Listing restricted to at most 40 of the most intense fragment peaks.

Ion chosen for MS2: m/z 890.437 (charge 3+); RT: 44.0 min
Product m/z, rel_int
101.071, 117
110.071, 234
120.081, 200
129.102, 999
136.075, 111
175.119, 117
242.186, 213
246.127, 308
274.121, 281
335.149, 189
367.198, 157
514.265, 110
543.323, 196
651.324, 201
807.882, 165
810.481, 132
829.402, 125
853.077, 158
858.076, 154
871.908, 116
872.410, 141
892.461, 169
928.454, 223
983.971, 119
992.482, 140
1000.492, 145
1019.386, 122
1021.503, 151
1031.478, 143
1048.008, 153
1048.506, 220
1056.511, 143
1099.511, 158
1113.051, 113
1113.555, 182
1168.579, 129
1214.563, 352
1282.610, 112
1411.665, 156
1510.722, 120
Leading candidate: LKTEGNEQMKVENFEAAVHFYGK
Probability correct: 99%
Modified residues: none; Formula: C119H181N31O37S; Explained intensity: 51%; Bonds covered: 12 of 22; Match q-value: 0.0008; Protein: Small glutamine-rich tetratricopeptide repeat-containing protein alpha (SGTA, O43765); Protein positions: 94-116; Organism: Homo sapiens; Order not shown by the fragments: L1-K2, T3-E4, G5-M9, A16-V18, Y21-K23
Interpreted peaks:
ion	m/z
y3	367.198
y4	514.265
y5	651.324
y8	892.461
y9	1021.503
y10	1168.579
y11	1282.610
y12	1411.665
y13	1510.722
y19(2+)	1099.511
y21(2+)	1214.563
b2	242.186
b9	1031.478
y1-H2O	129.102
imm(Q)	101.071
imm(H)	110.071
imm(F)	120.081
imm(Y)	136.075

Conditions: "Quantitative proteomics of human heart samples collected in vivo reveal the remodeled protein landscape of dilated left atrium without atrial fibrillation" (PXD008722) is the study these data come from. The specimen is from Homo sapiens. Sample details: material: right atrium biopsy; clinical group: mitral valve regurgitation; fraction: 9. Enzyme used for proteolysis: trypsin. Fragment spectra were generated by HCD and measured on Q Exactive.